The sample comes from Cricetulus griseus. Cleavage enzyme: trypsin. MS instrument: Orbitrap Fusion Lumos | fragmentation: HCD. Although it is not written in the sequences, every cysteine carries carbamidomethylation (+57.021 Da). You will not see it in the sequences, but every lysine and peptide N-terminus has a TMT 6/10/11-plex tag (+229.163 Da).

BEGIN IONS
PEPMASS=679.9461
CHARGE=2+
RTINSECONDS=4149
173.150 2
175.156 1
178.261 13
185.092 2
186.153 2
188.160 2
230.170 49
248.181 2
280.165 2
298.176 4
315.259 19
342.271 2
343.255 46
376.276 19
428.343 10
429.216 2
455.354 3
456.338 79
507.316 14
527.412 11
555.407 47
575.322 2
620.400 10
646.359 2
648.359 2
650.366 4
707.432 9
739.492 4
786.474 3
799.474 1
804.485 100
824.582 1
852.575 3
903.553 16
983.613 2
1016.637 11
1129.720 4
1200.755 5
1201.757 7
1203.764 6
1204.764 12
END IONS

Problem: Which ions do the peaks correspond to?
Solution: 376.276 (y(1)); 507.316 (y(2)); 620.400 (y(3)); 707.432 (y(4)); 804.485 (y(5)); 903.553 (y(6)); 1016.637 (y(7)); 343.255 (b(1)); 456.338 (b(2)); 555.407 (b(3)); 739.492 (b(5)); 852.575 (b(6)); 983.613 (b(7)); 786.474 (y(5)-18); 315.259 (a(1)); 428.343 (a(2)); 527.412 (a(3)); 824.582 (a(6)); 185.092 (int. PS); 280.165 (int. PSL-18); 298.176 (int. PSL); 429.216 (int. PSLM); 230.170 (tag ion)

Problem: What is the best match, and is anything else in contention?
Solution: LLVPSLMK
How sure: confident
Alternative assignments: none found

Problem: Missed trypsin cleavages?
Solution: No site was missed.

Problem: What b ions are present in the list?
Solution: b1, b2, b3, b5, b6 and b7.